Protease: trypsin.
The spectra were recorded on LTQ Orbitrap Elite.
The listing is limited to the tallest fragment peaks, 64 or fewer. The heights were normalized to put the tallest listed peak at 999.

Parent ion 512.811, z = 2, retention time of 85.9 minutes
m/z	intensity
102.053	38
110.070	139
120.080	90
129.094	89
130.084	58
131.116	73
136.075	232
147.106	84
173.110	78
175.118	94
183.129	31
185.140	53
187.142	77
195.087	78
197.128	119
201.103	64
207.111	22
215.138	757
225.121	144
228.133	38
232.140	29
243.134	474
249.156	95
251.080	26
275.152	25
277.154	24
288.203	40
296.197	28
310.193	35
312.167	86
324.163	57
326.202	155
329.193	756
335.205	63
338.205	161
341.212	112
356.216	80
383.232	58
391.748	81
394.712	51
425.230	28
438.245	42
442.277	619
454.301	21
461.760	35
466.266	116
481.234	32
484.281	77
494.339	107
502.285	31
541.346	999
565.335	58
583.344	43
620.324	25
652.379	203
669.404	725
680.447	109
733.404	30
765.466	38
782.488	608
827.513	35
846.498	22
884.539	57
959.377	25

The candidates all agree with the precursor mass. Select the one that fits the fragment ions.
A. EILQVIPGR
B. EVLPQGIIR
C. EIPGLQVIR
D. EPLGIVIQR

A, which is EILQVIPGR. Totals of matched b and y ions: 13 for A, 2 for B, 5 for C and 1 for D.

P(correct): 99%
What each peak is: 102.053 is a1, 175.118 is y1, 215.138 is a2, 225.121 is b2-H2O, 228.133 is int QV, 232.140 is y2, 243.134 is b2, 312.167 is y3-NH3, 329.193 is y3, 335.205 is y6^2+, 338.205 is b3-H2O, 356.216 is b3, 383.232 is y7-NH3^2+, 391.748 is y7^2+, 442.277 is y4, 454.301 is int ILQV, 466.266 is b4-H2O, 484.281 is b4, 541.346 is y5, 565.335 is b5-H2O, 583.344 is b5, 652.379 is y6-NH3, 669.404 is y6, 765.466 is y7-NH3, 782.488 is y7